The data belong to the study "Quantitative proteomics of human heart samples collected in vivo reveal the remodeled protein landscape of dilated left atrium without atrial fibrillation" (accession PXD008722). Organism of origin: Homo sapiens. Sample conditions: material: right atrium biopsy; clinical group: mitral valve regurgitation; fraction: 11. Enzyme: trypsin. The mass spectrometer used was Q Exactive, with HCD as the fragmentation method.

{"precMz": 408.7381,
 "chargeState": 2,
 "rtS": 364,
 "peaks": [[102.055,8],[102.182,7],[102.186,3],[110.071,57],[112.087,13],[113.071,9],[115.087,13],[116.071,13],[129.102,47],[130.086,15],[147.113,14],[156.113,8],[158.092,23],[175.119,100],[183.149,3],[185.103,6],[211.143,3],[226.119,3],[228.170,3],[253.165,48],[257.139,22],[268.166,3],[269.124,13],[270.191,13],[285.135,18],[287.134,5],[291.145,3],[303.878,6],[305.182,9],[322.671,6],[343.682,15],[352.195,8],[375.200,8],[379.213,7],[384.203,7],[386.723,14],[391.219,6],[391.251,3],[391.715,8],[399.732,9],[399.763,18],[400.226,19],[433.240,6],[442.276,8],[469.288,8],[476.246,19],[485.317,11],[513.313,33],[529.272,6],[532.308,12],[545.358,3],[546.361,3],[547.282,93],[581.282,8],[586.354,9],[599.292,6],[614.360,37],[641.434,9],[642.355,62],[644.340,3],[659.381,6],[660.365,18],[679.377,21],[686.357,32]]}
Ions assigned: y1 +R 175.119, y3 +AE 375.200, y4 +T 476.246, y5 +A 547.282, y6(2+) +R 352.195, b2 +LR 270.191, b4 +AT 442.276, b5 +A 513.313, b6 +E 642.355, y1-NH3 158.092, y2-NH3 287.134, y5-H2O 529.272, y6-NH3 686.357, y6-NH3(2+) 343.682, b2-NH3 253.165, a5 485.317, a6 614.360, precursor-H2O(2+) 399.732, precursor-NH3(2+) 400.226, imm E 102.055, imm R-NH3 112.087
Top hit: LRATAER
Certainty: 0.99
Alternatives: none found
Calculated monoisotopic mass: 815.4613 Da; Intensity explained: 55%; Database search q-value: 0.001; Stretches of unproven order: none